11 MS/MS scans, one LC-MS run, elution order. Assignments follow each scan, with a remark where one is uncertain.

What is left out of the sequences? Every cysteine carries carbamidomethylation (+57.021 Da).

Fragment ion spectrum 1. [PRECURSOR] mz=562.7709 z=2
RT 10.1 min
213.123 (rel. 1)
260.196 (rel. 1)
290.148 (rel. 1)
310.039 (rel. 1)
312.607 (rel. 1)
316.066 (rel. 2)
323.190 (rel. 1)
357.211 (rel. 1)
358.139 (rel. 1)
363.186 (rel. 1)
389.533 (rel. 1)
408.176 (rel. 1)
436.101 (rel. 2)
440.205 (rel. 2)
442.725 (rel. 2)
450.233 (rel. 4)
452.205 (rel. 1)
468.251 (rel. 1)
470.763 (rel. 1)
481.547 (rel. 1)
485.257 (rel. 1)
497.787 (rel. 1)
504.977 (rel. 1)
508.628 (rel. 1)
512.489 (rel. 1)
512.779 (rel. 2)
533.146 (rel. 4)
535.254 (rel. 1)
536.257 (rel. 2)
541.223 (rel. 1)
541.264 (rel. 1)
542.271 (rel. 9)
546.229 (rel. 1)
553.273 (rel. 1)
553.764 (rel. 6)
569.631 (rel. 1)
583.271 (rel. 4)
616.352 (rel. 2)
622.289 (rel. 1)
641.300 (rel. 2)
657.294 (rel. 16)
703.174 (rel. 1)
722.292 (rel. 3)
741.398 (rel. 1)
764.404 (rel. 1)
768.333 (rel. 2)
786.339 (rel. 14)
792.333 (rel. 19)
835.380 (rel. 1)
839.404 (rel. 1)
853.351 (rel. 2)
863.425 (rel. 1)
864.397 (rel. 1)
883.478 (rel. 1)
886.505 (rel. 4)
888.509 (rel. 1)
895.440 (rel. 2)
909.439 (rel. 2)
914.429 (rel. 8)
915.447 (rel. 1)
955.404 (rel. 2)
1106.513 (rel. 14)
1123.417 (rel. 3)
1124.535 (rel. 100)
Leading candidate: [-18.0106]-EVKEDGYFR (more likely than not, 65%)
Observed mass: 1123.527 Da
Assigned peaks: 357.211 -> VKE internal; 450.233 -> b4-H2O; 468.251 -> b4; 485.257 -> y3; 542.271 -> y4; 553.764 -> prec-H2O^2; 583.271 -> b5; 622.289 -> b6-H2O; 657.294 -> y5; 768.333 -> y6-H2O; 786.339 -> y6; 914.429 -> y7; 1124.535 -> prec

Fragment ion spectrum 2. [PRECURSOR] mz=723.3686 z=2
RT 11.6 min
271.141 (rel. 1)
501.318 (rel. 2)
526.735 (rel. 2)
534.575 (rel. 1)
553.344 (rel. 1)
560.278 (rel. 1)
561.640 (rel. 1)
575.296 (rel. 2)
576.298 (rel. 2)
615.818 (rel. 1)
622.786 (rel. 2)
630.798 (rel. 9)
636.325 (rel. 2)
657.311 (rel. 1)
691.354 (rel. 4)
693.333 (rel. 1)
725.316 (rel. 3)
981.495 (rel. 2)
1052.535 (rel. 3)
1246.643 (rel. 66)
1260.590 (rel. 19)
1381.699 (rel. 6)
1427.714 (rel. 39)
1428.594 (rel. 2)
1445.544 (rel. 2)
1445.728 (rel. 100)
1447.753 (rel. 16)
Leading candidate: QAPPASEYTPTRK (highly likely, 85%)
Bonds covered: 5 of 12; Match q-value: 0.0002; Taxon: Akkermansia muciniphila; Observed mass: 1444.723 Da; Order not fixed by the main ion series: Q1-A2, S6-T9, P10-K13
Assigned peaks: 501.318 -> y4; 575.296 -> y10^2; 981.495 -> y8; 1052.535 -> y9; 1246.643 -> y11; 1445.728 -> prec

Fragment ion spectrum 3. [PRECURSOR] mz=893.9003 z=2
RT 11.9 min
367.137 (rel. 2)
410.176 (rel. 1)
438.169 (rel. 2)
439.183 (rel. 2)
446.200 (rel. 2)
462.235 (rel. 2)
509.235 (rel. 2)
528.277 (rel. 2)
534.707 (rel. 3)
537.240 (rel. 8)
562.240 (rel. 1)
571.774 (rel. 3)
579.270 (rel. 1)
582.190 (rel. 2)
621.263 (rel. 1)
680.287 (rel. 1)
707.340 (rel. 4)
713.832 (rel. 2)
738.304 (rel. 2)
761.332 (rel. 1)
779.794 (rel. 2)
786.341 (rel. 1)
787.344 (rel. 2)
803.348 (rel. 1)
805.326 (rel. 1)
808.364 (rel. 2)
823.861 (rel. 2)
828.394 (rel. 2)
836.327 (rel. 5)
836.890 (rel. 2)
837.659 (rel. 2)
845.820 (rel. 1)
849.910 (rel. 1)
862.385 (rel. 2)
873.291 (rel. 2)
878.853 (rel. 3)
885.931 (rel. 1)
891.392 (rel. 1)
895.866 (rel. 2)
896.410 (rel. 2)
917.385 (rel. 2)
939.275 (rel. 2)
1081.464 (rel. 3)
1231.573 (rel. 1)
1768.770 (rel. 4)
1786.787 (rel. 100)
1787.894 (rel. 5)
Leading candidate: N[+0.9840]GGHAVAVYNPEDETGR (less likely, 25%)
Observed mass: 1785.786 Da
Assigned peaks: 367.137 -> b4; 410.176 -> a5; 438.169 -> b5; 462.235 -> y4; 537.240 -> b6; 707.340 -> b8; 803.348 -> y7; 917.385 -> y8; 1786.787 -> prec

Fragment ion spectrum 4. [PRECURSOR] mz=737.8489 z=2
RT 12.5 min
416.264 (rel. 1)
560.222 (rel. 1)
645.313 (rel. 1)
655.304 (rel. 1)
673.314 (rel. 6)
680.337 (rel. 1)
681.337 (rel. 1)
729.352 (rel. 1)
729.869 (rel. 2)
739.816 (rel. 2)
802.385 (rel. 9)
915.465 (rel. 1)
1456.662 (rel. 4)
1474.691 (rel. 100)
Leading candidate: DSGGDKLPCEQLR (highly likely, 90%)
Bonds covered: 4 of 12; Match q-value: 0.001; Taxon: Akkermansia muciniphila; Observed mass: 1473.683 Da; Order not fixed by the main ion series: S2-K6, P8-E10, Q11-R13
Assigned peaks: 416.264 -> y3; 560.222 -> b6; 655.304 -> b7-H2O; 673.314 -> b7; 680.337 -> y12^2; 802.385 -> y6; 915.465 -> y7; 1474.691 -> prec

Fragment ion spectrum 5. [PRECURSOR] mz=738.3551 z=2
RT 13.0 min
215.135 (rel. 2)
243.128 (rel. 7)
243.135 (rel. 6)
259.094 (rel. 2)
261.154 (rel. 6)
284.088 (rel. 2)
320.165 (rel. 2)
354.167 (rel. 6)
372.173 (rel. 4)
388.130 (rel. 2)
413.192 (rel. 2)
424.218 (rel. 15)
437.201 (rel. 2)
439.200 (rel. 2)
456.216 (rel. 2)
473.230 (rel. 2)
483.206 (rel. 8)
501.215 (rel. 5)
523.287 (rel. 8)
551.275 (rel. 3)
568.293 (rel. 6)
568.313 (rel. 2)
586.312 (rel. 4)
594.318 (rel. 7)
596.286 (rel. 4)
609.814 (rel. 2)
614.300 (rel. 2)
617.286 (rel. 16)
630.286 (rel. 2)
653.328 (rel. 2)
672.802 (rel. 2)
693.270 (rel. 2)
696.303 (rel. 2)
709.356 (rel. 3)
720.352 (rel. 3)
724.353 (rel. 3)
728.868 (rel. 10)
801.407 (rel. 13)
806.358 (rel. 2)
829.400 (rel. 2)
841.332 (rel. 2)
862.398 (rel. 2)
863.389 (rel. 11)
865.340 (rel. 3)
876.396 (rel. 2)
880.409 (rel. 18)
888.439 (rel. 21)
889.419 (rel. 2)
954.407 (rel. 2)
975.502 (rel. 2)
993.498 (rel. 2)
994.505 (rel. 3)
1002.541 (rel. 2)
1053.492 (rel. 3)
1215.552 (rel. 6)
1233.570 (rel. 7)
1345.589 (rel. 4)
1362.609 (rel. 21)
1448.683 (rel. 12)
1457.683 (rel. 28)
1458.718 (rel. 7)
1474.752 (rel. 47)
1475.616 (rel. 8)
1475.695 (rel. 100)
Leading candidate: IEEE[-18.0106]LGNDAVYGGK (about even, 55%); or IEE[-18.0106]ELGNDAVYGGK (less likely, 35%)
Taxon: Akkermansia muciniphila; Observed mass: 1474.696 Da
Assigned peaks, taking the likeliest candidate: 215.135 -> a2; 243.135 -> b2; 261.154 -> y3; 354.167 -> b3-H2O; 372.173 -> b3; 424.218 -> y4; 483.206 -> b4; 523.287 -> y5; 568.293 -> a5; 594.318 -> y6; 596.286 -> b5; 617.286 -> y12^2; 672.802 -> y13-H2O^2; 709.356 -> y7; 806.358 -> y8-NH3; 862.398 -> y9-H2O; 863.389 -> y9-NH3; 865.340 -> b8-NH3; 880.409 -> y9; 975.502 -> y10-H2O; 993.498 -> y10; 1215.552 -> b11; 1233.570 -> y12; 1345.589 -> y13-NH3; 1362.609 -> y13; 1475.695 -> prec

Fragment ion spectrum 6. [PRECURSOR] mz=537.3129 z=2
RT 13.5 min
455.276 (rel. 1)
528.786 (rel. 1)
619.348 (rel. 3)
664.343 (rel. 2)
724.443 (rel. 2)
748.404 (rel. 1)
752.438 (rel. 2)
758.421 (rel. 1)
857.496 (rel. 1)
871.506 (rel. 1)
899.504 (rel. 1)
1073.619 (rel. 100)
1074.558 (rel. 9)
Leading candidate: AGAVRPSIFR (highly likely, 90%)
Bonds covered: 3 of 9; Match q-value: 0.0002; Taxon: Akkermansia muciniphila; Observed mass: 1072.611 Da; Order not fixed by the main ion series: A1-R5, P6-I8
Assigned peaks: 455.276 -> b5; 619.348 -> y5; 724.443 -> a8; 752.438 -> b8; 758.421 -> y6-NH3; 857.496 -> y7-NH3; 899.504 -> b9; 1073.619 -> prec

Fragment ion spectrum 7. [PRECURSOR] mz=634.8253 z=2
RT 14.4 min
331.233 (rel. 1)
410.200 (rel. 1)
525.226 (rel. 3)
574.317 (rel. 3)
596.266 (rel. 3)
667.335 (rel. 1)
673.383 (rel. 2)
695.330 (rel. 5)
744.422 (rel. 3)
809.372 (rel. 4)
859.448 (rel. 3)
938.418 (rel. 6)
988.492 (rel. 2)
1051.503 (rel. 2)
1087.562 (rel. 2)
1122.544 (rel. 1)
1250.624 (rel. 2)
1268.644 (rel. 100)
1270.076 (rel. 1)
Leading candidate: unassigned
Observed mass: 1267.636 Da

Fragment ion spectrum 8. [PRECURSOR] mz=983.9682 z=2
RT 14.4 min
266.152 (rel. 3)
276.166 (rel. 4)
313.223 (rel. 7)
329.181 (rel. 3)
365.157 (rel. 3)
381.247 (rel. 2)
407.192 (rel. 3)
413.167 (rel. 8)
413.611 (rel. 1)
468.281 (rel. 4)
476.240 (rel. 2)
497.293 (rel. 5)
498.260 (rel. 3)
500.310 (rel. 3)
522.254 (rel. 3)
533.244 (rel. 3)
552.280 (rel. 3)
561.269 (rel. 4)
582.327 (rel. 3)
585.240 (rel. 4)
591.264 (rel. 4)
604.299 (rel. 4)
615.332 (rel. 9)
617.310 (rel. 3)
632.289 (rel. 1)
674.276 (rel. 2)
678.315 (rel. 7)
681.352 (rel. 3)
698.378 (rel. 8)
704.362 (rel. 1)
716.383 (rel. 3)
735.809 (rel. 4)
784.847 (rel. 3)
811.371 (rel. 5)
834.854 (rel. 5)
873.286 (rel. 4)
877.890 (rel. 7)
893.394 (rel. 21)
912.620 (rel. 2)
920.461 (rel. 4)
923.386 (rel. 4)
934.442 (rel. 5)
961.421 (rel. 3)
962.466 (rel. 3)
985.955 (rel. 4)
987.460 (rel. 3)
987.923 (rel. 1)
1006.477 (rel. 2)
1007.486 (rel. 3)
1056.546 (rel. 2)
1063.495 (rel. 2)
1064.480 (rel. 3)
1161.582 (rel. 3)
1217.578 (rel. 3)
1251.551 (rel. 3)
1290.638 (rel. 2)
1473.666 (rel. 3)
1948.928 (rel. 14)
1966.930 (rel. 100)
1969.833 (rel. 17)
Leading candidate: VLVSSETGMGISQSDAETR (almost certain, 99%)
Bonds covered: 13 of 18; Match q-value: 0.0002; Taxon: Akkermansia muciniphila; Observed mass: 1965.922 Da; Order not fixed by the main ion series: V3-S4, S5-E6, G8-M9, A16-E17, T18-R19
Assigned peaks: 276.166 -> y2; 329.181 -> ISQ internal; 381.247 -> b4-H2O; 468.281 -> b5-H2O; 476.240 -> y4; 591.264 -> y5; 615.332 -> b6; 678.315 -> y6; 698.378 -> b7-H2O; 716.383 -> b7; 784.847 -> y15^2; 877.890 -> y17^2; 893.394 -> y8; 934.442 -> y18^2; 1006.477 -> y9; 1056.546 -> b11-H2O; 1063.495 -> y10; 1161.582 -> b12; 1251.551 -> y12; 1473.666 -> b15-H2O; 1966.930 -> prec

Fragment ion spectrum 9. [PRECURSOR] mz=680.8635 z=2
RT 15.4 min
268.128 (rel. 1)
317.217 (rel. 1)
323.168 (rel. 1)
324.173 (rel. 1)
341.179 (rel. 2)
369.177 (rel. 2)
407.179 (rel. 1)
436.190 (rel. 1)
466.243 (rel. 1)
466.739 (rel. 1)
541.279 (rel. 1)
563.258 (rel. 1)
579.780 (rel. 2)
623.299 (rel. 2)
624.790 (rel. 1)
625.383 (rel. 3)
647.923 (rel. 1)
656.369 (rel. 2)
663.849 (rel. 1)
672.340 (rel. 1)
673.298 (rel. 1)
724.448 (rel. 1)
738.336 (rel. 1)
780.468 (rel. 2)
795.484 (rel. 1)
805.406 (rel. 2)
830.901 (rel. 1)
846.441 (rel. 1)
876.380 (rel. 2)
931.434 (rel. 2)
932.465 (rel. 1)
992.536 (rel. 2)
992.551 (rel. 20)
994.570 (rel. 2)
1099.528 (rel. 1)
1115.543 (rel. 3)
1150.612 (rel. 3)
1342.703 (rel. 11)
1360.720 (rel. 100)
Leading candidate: LN[-17.0265]GTPDNHVLAVK (more likely than not, 75%)
Observed mass: 1359.712 Da
Assigned peaks: 268.128 -> b3; 317.217 -> y3; 341.179 -> a4; 369.177 -> b4; 672.340 -> prec-NH3^2; 780.468 -> y7; 931.434 -> b9; 992.551 -> y9; 1115.543 -> b11; 1150.612 -> y11; 1360.720 -> prec

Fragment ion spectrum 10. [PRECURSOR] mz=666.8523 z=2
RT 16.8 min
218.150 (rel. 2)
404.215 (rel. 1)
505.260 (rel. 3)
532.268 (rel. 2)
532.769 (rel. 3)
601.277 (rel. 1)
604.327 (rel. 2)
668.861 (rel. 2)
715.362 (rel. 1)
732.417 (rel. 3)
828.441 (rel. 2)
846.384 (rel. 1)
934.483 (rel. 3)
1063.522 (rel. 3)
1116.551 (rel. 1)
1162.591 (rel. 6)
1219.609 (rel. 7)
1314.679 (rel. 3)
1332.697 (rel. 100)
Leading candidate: LGVESDKVTADAK (almost certain, 99%)
Bonds covered: 9 of 12; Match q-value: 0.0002; Taxon: Akkermansia muciniphila; Observed mass: 1331.690 Da; Order not fixed by the main ion series: S5-D6, A10-D11, A12-K13
Assigned peaks: 218.150 -> y2; 404.215 -> y4; 505.260 -> y5; 532.268 -> y10^2; 601.277 -> b6; 604.327 -> y6; 732.417 -> y7; 828.441 -> b8; 934.483 -> y9; 1063.522 -> y10; 1162.591 -> y11; 1219.609 -> y12; 1332.697 -> prec

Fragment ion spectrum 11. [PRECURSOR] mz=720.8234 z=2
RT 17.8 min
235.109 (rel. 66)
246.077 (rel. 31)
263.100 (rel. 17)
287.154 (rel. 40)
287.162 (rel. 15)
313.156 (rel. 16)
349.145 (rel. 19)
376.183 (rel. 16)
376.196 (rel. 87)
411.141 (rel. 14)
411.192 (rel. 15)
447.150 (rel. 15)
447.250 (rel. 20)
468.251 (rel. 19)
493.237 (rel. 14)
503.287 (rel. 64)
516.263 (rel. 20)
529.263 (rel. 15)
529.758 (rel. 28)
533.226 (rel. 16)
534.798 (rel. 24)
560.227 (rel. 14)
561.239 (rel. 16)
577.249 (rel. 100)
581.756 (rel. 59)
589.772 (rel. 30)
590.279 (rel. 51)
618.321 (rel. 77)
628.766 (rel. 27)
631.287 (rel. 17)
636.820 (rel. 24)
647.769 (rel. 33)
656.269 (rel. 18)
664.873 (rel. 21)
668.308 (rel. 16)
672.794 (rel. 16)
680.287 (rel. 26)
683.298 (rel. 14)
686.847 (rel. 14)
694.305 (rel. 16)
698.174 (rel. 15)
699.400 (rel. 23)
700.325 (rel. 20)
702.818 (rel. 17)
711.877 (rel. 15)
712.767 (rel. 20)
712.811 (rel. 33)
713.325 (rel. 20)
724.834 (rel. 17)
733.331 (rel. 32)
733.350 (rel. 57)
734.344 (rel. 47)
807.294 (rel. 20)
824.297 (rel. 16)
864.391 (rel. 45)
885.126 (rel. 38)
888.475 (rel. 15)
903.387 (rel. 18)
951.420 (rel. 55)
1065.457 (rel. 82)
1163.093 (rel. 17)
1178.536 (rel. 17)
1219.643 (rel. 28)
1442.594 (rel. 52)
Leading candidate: DFLNSMDN[+0.9840]NLTR (highly likely, 95%)
Bonds covered: 7 of 11; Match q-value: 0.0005; Taxon: Akkermansia muciniphila; Observed mass: 1439.632 Da; Order not fixed by the main ion series: D1-F2, N9-R12
Assigned peaks: 235.109 -> a2; 263.100 -> b2; 376.183 -> b3; 503.287 -> y4; 533.226 -> y9^2; 560.227 -> b5-NH3; 577.249 -> b5; 589.772 -> y10^2; 618.321 -> y5; 733.350 -> y6; 864.391 -> y7; 951.420 -> y8; 1065.457 -> y9; 1178.536 -> y10

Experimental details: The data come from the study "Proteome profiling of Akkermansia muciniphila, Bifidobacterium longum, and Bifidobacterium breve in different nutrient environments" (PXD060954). The origin of the sample is Akkermansia muciniphila ATCC BAA-835. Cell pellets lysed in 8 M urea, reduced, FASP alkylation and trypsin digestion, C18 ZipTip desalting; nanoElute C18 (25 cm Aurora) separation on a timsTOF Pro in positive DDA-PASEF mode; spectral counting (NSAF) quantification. The peptides come from proteins digested with trypsin. The data come from timsTOF Pro.